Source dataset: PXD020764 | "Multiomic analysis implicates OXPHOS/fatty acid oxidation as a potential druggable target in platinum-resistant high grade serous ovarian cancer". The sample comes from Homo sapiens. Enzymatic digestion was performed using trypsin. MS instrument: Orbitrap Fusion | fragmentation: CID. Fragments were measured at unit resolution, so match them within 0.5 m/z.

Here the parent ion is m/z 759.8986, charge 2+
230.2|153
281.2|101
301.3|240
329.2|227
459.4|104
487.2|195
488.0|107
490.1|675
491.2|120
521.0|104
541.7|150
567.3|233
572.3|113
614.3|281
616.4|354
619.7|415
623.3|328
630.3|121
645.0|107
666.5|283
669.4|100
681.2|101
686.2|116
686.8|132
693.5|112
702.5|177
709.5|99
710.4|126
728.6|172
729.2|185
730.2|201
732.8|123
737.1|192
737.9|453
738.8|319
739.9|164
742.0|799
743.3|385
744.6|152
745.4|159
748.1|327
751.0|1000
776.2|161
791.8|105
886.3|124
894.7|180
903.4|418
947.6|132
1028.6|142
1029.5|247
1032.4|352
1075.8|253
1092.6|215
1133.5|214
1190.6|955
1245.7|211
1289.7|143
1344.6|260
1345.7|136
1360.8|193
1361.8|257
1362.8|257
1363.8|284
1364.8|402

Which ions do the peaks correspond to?
y4 572.3, y5 +N 686.2, y6 +G 743.3, y7 +C[Carbamidomethyl] 903.4, y8 +E 1032.4, y9 +T 1133.5, y9++ 567.3, y10 +G 1190.6, b1 +[TMT6plex]-V 329.2, b3 +GT 487.2, b4 +E 616.4, b5 +C[Carbamidomethyl] 776.2, b7 +GN 947.6, b9 +QK[Acetyl] 1245.7, b9++ 623.3, b10 +V 1344.6, y5-NH3 669.4, y7-NH3 886.3, a1 301.3, a3 459.4, precursor-H2O++ 751.0, b10 isotope 1345.7

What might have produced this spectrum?
[TMT6plex]-VGTEC[Carbamidomethyl]GNQK[Acetyl]VR
Assignment confidence: 0.99

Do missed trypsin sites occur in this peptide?
The peptide contains none.

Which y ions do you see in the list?
y4, y5, y6, y7, y8, y9 and y10.

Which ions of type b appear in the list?
b1, b3, b4, b5, b7, b9 and b10.